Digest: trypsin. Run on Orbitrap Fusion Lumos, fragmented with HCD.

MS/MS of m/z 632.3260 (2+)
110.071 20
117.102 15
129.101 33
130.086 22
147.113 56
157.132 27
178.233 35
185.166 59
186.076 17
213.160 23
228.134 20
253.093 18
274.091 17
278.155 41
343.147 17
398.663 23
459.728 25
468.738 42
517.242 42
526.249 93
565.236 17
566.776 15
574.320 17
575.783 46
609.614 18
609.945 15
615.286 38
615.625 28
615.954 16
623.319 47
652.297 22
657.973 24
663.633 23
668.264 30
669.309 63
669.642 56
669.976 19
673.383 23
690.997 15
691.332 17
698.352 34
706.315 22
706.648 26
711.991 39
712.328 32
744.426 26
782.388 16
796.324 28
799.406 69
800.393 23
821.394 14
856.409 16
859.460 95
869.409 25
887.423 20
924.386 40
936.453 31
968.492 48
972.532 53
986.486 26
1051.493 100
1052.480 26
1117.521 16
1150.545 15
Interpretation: IVDHTSFSVMK
Reliability: almost certain, 99%
Other candidates: none
Mods: none | Chemical formula: C56H90N14O17S | Error: +3.6 ppm | Bonds covered: 9 of 10 | Measured neutral mass: 1262.637 Da
Interpreted peaks:
110.07 → immonium H
129.10 → y1-H2O
130.09 → y1-NH3
147.11 → y1
185.17 → a2
213.16 → b2
253.09 → DH internal
278.16 → y2
459.73 → y8-H2O 2+
468.74 → y8 2+
517.24 → y9-H2O 2+
526.25 → y9 2+
566.78 → y10-H2O 2+
575.78 → y10 2+
623.32 → precursor-H2O 2+
698.35 → y6
782.39 → b7-H2O
799.41 → y7
800.39 → b7
869.41 → b8-H2O
887.42 → b8
936.45 → y8
968.49 → b9-H2O
986.49 → b9
1051.49 → y9
1117.52 → b10
1150.55 → y10